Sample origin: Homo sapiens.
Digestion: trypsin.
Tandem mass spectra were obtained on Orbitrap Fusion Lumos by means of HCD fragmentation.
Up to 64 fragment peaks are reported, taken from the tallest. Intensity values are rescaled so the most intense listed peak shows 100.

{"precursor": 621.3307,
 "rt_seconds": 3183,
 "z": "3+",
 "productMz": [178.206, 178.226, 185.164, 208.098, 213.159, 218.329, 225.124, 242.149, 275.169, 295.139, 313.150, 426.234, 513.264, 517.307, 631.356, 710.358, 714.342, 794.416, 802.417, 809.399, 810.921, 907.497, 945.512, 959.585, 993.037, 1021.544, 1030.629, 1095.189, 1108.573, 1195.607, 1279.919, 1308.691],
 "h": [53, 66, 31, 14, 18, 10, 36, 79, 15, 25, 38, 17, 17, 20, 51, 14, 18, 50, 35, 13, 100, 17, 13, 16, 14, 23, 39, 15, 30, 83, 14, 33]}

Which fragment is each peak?
275.169 -> y_2 +QK; 517.307 -> y_3 +K[GG]; 631.356 -> y_4 +N; 794.416 -> y_5 +Y; 907.497 -> y_6 +L; 1021.544 -> y_7 +N; 1108.573 -> y_8 +S; 1195.607 -> y_9 +S; 1308.691 -> y_10 +L; 810.921 -> y_13++ +PSQ; 242.149 -> b_2 +LQ; 426.234 -> b_4 +PS; 710.358 -> y_11-NH3++; 225.124 -> b_2-NH3; 295.139 -> internal QPS-H2O; 313.150 -> internal QPS; 513.264 -> internal PSQLS

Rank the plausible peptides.
#1 LQPSQLSSNLYNK[GG]QK (99%)

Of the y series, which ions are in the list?
y2, y3, y4, y5, y6, y7, y8, y9, y10 and y13.